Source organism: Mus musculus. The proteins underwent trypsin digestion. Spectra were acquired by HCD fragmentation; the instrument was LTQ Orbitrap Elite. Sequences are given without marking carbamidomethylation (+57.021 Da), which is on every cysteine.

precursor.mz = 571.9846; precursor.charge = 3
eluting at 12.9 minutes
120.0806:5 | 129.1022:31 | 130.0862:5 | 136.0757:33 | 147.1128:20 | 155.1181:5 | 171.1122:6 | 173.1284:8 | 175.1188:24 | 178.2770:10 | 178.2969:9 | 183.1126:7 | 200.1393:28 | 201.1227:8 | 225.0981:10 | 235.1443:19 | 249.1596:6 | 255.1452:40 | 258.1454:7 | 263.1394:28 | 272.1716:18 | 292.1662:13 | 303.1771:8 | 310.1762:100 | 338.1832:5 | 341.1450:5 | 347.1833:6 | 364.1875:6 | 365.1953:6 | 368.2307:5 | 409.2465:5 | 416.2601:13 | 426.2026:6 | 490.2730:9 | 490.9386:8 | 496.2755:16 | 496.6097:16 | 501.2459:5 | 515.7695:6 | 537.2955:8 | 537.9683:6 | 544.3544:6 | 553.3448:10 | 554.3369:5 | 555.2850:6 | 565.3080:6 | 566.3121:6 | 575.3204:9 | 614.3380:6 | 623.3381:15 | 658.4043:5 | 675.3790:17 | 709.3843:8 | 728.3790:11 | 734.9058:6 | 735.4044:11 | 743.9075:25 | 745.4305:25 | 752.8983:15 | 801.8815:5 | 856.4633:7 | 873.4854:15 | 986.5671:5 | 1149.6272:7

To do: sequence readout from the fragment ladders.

Converting the precursor at m/z 571.9846 (3+) to neutral mass gives 1712.932 Da.

y ions: C-terminus first, starting mass water plus a proton (19.018):
y1 175.1188: +156.1010 = R
y2 303.1771: +128.0583 = Q
y3 416.2601: +113.0830 = L/I
y4 544.3544: +128.0943 = K
y5 658.4043: +114.0499 = N
y6 745.4305: +87.0262 = S
y7 873.4854: +128.0549 = Q
y8 986.5671: +113.0817 = L/I
y9 1149.6272: +163.0601 = Y
Delta mass, final y ion to intact peptide (MH+): 564.31 = a stretch that the mass alone does not identify

The b ladder begins at 1.007 (a proton) and is read from the N-terminus:
b? 365.1953: +364.1880 = a stretch that the mass alone does not identify
b? 565.3080: +200.1127 = perhaps L/I + S, or T + V (order unknown)
b? 728.3790: +163.0710 = Y

Result: (364.1880 Da)(200.1127 Da)YLQSNKLQR, incomplete where a mass is shown. L stands for leucine or isoleucine, which have the same mass.

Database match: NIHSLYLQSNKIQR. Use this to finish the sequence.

364.1880 Da is NIH, whose residues add up to 364.186.
200.1127 Da is SL, whose residues add up to 200.116.
Whole peptide: calculated 1712.932 Da, measured 1712.932.

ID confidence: 99%
Peaks accounted for:
imm(Y): 136.0757
y(1)+: 175.1188
a(2)+: 200.1393
y(2)+: 303.1771
int IHS: 338.1832
b(3)-H2O+: 347.1833
int SLY: 364.1875
b(3)+: 365.1953
y(3)+: 416.2601
y(12)+++: 496.2755
y(12)+++ M+1: 496.6097
int HSLY: 501.2459
y(4)+: 544.3544
b(5)+: 565.3080
precursor-NH3+++: 566.3121
y(9)++: 575.3204
y(5)+: 658.4043
y(11)++: 675.3790
b(6)+: 728.3790
y(12)-H2O++: 734.9058
y(12)++: 743.9075
y(6)+: 745.4305
y(7)-NH3+: 856.4633
y(7)+: 873.4854
y(8)+: 986.5671
y(9)+: 1149.6272